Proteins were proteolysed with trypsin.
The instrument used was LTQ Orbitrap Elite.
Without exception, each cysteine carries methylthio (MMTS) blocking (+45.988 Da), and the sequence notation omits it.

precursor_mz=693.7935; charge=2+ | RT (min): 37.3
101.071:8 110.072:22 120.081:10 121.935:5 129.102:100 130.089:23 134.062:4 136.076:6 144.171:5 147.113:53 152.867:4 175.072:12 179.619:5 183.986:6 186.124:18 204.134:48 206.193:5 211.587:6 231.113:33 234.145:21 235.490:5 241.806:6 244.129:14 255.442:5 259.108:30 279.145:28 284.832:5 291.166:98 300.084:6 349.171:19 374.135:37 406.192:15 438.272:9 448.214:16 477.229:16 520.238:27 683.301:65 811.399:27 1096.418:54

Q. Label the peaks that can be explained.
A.
| m/z | ion |
|---|---|
| 147.113 | y1 |
| 204.134 | y2 |
| 291.166 | y3 |
| 406.192 | y4 |
| 520.238 | y5 |
| 683.301 | y6 |
| 811.399 | y7 |
| 259.108 | b2 |
| 374.135 | b3 |
| 1096.418 | b9 |
| 129.102 | y1-H2O |
| 130.089 | y1-NH3 |
| 186.124 | y2-H2O |
| 231.113 | a2 |
| 244.129 | internal DK |
| 101.071 | imm(Q) |
| 120.081 | imm(F) |
| 136.076 | imm(Y) |

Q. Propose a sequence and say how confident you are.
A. [Gln->pyro-Glu]-QFDSDKYNDSGK
Match probability: 99%

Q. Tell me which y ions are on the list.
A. y1, y2, y3, y4, y5, y6 and y7.